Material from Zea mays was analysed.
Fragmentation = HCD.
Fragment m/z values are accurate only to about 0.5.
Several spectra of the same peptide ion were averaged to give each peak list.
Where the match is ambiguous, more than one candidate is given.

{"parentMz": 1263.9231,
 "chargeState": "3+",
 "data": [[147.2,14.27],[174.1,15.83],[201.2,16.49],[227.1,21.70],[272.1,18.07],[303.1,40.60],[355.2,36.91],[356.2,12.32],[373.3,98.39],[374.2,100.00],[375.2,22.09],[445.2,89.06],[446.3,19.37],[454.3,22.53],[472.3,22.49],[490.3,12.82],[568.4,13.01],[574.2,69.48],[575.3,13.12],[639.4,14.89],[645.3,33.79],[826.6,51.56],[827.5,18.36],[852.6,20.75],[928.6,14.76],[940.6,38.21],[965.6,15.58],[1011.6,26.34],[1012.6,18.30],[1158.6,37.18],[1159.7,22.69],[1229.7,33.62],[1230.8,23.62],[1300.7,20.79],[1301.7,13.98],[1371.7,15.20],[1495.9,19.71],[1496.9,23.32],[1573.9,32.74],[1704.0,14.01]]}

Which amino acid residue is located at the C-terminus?
That is lysine (K).

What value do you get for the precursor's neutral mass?
Take the m/z, subtract 1.00728, multiply what remains by 3, and you get 3788.747 Da.

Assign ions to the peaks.
y1 at 147.2, b1 at 174.1, b2 at 303.1, y3-H2O at 355.2, y3 at 373.3, b3 at 374.2, b3 M+1 at 375.2, b4 at 445.2, b4 M+1 at 446.3, y4-H2O at 454.3, y4 at 472.3, b5 at 574.2, b5 M+1 at 575.3, b6 at 645.3, y7 at 826.6, y7 M+1 at 827.5, b15++ at 852.6, y8 at 940.6, b17-H2O++ at 965.6, y9 at 1011.6, y9 M+1 at 1012.6, y10 at 1158.6, y10 M+1 at 1159.7, y11 at 1229.7, y11 M+1 at 1230.8, y12 at 1300.7, y12 M+1 at 1301.7, y13 at 1371.7, y15-H2O at 1495.9, y15-NH3 at 1496.9, b15 at 1704.0

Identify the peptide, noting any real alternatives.
1) [+42.0106]-MEAAEAPNYDSIVNRDEITDAAAAAFANPEQVPEK (99%)

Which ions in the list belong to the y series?
y1, y3, y4, y7, y8, y9, y10, y11, y12 and y13.

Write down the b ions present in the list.
b1, b2, b3, b4, b5, b6 and b15.